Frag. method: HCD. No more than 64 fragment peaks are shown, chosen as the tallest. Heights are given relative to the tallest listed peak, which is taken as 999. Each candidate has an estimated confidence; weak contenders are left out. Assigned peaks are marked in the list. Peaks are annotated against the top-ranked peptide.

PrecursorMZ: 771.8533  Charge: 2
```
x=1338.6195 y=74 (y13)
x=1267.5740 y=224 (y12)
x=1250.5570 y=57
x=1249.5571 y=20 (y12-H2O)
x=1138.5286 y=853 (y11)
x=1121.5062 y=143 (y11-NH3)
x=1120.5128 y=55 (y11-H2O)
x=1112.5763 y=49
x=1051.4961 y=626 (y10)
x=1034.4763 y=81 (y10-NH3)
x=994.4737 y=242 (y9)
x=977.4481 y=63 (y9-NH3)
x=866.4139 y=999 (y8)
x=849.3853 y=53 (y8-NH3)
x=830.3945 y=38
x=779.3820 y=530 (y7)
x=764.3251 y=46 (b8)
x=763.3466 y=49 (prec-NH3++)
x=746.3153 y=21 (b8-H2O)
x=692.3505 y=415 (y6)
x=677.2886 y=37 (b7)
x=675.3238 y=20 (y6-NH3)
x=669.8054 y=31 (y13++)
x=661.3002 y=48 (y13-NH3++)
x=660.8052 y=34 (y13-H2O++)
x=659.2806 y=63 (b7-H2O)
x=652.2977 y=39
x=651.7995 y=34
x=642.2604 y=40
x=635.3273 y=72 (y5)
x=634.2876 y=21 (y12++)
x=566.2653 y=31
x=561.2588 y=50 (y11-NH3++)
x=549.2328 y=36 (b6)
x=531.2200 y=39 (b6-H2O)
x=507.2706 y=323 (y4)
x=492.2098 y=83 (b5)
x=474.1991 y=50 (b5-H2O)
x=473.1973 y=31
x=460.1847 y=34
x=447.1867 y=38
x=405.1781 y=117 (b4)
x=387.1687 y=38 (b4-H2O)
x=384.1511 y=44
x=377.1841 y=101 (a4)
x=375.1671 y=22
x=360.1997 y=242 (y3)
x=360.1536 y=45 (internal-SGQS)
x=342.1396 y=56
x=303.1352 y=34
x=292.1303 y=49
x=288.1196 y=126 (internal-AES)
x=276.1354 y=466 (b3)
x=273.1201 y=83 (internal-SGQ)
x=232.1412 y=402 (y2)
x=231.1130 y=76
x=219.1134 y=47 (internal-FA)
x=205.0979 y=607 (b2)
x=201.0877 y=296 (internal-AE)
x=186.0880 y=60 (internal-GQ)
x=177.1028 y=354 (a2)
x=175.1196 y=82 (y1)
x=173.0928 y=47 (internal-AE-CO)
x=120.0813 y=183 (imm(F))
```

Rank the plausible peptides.
GFAESGQSSGQFQGR
Confidence: high, 99%
Not ruled out: none close